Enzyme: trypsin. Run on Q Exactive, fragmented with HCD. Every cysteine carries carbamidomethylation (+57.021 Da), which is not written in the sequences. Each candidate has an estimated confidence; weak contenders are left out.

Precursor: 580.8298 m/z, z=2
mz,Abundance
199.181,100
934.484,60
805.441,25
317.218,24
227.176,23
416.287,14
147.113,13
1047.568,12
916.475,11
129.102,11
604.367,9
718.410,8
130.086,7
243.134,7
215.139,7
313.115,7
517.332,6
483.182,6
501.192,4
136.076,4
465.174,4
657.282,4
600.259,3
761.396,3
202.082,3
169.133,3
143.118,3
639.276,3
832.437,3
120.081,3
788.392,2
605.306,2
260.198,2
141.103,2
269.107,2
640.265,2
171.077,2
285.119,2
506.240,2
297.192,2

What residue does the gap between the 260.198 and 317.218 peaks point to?
A difference of 57.020 is observed; it matches glycine (G), residue mass 57.021.

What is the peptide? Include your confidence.
IIESNSTVGIK
Est. probability: 0.99
Alternative assignments: none

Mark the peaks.
  129.102 y(1)-H2O+
  130.086 y(1)-NH3+
  147.113 y(1)+
  199.181 a(2)+
  202.082 internal SN
  215.139 internal IE-CO
  227.176 b(2)+
  243.134 internal IE
  260.198 y(2)+
  317.218 y(3)+
  416.287 y(4)+
  517.332 y(5)+
  604.367 y(6)+
  718.410 y(7)+
  805.441 y(8)+
  916.475 y(9)-H2O+
  934.484 y(9)+
  1047.568 y(10)+

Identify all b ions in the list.
b2.

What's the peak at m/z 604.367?
The annotation at m/z 604.367 is y(6)+, which stands for the last 6 residues (STVGIK), charge 1+.

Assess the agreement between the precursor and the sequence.
The deviation from the calculated m/z of 580.8297 is +0.2 ppm.